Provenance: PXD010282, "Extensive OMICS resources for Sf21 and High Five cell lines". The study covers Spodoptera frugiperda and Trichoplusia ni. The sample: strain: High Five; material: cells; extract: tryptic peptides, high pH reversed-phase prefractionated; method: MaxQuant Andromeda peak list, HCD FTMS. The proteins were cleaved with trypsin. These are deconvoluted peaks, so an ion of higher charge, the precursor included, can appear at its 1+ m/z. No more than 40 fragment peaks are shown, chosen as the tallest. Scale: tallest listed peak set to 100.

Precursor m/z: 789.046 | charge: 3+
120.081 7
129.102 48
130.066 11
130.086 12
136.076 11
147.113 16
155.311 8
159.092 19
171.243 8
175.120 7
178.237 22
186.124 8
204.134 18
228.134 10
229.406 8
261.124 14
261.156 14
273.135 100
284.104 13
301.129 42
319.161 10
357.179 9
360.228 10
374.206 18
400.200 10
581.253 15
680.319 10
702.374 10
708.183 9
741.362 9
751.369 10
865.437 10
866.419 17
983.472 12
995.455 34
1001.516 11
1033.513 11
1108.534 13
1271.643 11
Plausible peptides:
1) NWVESRPDGIAM[Oxidation]QYDNIVNK: 90%
Chemical formula: C102H157N29O34S
Calculated mass: 2364.1168 Da
Bond coverage: 7 of 19
Annotation: y1-H2O at 129.102, y1-NH3 at 130.086, imm(Y) at 136.076, y1 at 147.113, imm(W) at 159.092, internal NI at 228.134, y2 at 261.156, a2 at 273.135, b2-NH3 at 284.104, b2 at 301.129, internal DGIA at 357.179, y3 at 360.228, b3 at 400.200, y6 at 702.374, y7 at 865.437, y15-H2O(2+) at 866.419, y17(2+) at 983.472